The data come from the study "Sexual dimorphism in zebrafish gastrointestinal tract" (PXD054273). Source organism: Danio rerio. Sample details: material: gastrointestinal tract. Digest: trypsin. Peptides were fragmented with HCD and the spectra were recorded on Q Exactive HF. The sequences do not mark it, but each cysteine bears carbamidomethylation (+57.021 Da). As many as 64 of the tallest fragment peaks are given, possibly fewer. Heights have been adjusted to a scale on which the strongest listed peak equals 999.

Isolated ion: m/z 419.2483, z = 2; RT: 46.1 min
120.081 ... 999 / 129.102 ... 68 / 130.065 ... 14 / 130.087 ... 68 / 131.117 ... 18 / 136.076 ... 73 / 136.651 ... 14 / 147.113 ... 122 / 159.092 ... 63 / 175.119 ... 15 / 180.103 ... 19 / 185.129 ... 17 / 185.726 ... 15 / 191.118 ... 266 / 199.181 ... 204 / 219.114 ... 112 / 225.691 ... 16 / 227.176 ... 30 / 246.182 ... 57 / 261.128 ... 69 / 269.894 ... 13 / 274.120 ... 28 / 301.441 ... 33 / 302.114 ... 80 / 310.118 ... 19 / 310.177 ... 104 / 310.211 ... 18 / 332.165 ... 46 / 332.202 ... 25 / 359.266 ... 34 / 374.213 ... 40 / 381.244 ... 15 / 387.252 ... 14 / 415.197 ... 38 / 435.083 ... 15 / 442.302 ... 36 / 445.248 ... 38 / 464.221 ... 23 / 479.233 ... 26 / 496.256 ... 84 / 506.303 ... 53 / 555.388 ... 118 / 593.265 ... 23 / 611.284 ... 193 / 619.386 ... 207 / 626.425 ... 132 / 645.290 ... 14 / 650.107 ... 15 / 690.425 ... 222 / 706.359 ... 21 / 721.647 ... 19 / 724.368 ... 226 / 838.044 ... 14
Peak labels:
  147.113 y_1
  246.182 y_2
  359.266 y_3
  506.303 y_4
  619.386 y_5
  690.425 y_6
  219.114 b_2
  332.202 b_3
  479.233 b_4
  129.102 y_1-H2O
  130.087 y_1-NH3
  442.302 y_4-CH4SO
  555.388 y_5-CH4SO
  626.425 y_6-CH4SO
  191.118 a_2
  387.252 p-CH4SO++
  185.129 int. AL
  261.128 int. LM[Oxidation]
  332.165 int. ALM[Oxidation]
  374.213 int. LM[Oxidation]I
  445.248 int. ALM[Oxidation]I
  120.081 Imm-F
Call: FALM[Oxidation]IVK
Confidence: 99%
Chemical formula: C40H68N8O9S
Calculated mass: 836.4830 Da
Mass error: -1.1 ppm
Explained intensity: 65%
Bond coverage: 6 of 6
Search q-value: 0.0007
Neutral mass: 836.482 Da